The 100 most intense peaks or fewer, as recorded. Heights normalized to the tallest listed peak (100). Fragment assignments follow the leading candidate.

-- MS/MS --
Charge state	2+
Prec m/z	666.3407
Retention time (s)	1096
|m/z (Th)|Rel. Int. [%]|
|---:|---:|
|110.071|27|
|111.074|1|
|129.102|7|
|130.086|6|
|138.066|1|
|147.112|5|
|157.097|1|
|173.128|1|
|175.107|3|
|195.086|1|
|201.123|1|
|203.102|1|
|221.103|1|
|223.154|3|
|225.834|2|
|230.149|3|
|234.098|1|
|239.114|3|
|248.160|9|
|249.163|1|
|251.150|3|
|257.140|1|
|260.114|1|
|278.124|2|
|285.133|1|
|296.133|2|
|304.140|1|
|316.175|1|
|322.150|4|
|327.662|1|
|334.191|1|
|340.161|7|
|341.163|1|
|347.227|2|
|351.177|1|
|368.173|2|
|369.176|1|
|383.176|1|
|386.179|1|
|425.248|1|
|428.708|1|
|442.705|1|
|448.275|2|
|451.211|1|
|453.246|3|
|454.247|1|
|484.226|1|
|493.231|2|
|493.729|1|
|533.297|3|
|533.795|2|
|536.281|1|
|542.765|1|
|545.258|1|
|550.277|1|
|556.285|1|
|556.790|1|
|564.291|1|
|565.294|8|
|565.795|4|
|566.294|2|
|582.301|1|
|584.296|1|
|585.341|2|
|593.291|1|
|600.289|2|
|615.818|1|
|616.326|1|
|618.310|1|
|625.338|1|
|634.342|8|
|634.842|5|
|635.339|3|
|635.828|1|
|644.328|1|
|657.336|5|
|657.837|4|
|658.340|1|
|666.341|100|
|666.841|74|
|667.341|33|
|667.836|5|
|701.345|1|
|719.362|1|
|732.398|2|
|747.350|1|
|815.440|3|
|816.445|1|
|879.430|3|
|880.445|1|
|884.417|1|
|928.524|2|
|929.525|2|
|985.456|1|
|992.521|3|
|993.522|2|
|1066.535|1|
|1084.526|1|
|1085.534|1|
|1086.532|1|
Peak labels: 110.071 (imm. H), 111.074 (imm. H M+1), 129.102 (y1-H2O), 130.086 (y1-NH3), 147.112 (y1), 173.128 (internal-TV-CO), 175.107 (a2), 201.123 (internal-TV), 203.102 (b2), 221.103 (internal-TH-H2O), 223.154 (internal-HL-CO), 230.149 (y2-H2O), 239.114 (internal-TH), 248.160 (y2), 249.163 (y2 M+1), 251.150 (internal-HL), 257.140 (internal-FH-CO), 285.133 (internal-FH), 322.150 (b3-H2O), 340.161 (b3), 341.163 (b3 M+1), 347.227 (y3), 368.173 (internal-FHT-H2O), 369.176 (internal-FHT-H2O M+1), 386.179 (internal-FHT), 425.248 (a4), 442.705 (b7²⁺), 448.275 (y4), 453.246 (b4), 454.247 (b4 M+1), 484.226 (b8-H2O²⁺), 493.231 (b8²⁺), 493.729 (b8²⁺ M+1), 533.297 (y9-CH4SO²⁺), 533.795 (y9-CH4SO²⁺ M+1), 536.281 (b5-CH4SO), 542.765 (b9²⁺), 556.285 (y9-H2O²⁺), 556.790 (y9-H2O²⁺ M+1), 565.294 (y9²⁺), 565.795 (y9²⁺ M+1), 566.294 (y9²⁺ M+2), 585.341 (y5), 593.291 (b10²⁺), 600.289 (b5), 615.818 (y10²⁺), 616.326 (y10²⁺ M+1), 634.342 (precursor-CH4SO²⁺), 634.842 (precursor-CH4SO²⁺ M+1), 635.339 (precursor-CH4SO²⁺ M+2), 657.336 (precursor-H2O²⁺), 657.837 (precursor-H2O²⁺ M+1), 658.340 (precursor-H2O²⁺ M+2), 666.341 (precursor²⁺), 666.841 (precursor²⁺ M+1), 667.341 (precursor²⁺ M+2), 732.398 (y6), 747.350 (b6), 815.440 (y7-CH4SO), 816.445 (y7-CH4SO M+1), 879.430 (y7), 884.417 (b7), 928.524 (y8-CH4SO), 929.525 (y8-CH4SO M+1), 985.456 (b8), 992.521 (y8), 993.522 (y8 M+1), 1084.526 (b9), 1085.534 (b9 M+1), 1086.532 (b9 M+2)
Best hit: TTHLM(ox)FHTVTK (99%)
PTMs: oxidation on M5
Molecular formula: C59H94N16O17S
Theoretical neutral mass: 1330.6704 Da
Precursor error: -2.6 ppm
Share of listed intensity explained: 91%
Residues whose order the peaks leave open: none

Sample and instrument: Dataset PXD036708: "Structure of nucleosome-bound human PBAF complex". Sample origin: Homo sapiens. Sample details: strain: Expi293F; material: purified recombinant PBAF complex bound to acetylated nucleosome; treatment: DSS cross-linking with ADP-BeF3. Cleavage enzyme: trypsin. The peptide ions were fragmented by HCD; the mass spectrometer was Q Exactive.